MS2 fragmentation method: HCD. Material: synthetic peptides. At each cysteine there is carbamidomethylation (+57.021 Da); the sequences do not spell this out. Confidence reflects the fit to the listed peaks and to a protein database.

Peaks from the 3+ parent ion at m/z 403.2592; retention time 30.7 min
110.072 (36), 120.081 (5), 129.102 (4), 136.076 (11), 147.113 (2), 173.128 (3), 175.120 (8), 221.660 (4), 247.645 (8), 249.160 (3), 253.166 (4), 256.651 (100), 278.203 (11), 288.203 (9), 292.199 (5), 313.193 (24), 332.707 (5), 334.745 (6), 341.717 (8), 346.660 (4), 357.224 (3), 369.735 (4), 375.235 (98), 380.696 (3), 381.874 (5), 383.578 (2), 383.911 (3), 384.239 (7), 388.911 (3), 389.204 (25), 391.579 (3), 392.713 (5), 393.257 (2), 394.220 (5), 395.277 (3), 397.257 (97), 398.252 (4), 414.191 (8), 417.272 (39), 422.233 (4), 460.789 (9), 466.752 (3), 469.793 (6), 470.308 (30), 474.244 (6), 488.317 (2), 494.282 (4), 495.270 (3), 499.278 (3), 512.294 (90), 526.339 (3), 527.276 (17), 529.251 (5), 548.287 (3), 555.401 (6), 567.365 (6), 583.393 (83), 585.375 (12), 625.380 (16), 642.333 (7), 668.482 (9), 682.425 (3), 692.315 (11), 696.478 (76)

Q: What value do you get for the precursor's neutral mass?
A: Neutral mass = 3 × (m/z − 1.00728) = 1206.756 Da.

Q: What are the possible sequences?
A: LRSLLLHSLR (confidence 99%)

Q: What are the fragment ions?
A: y1+ = 175.120 | y2+ = 288.203 | y3+ = 375.235 | y4+ = 512.294 | y4++ = 256.651 | y5+ = 625.380 | y5++ = 313.193 | y6++ = 369.735 | y8++ = 469.793 | b3+ = 357.224 | b4+ = 470.308 | b5+ = 583.393 | b5++ = 292.199 | b6+ = 696.478 | b7++ = 417.272 | b8++ = 460.789 | y4-H2O+ = 494.282 | y4-NH3+ = 495.270 | y4-H2O++ = 247.645 | b2-NH3+ = 253.166 | a5+ = 555.401 | a6+ = 668.482 | p-H2O+++ = 397.257 | H immonium = 110.072
Further peaks fit a co-eluting peptide: RPCLPPTVLR, charge 3, m/z 403.57; its peaks: b3+ = 414.191 | y4+ = 488.317 | b4+ = 527.276 | y5+ = 585.375 | y6+ = 682.425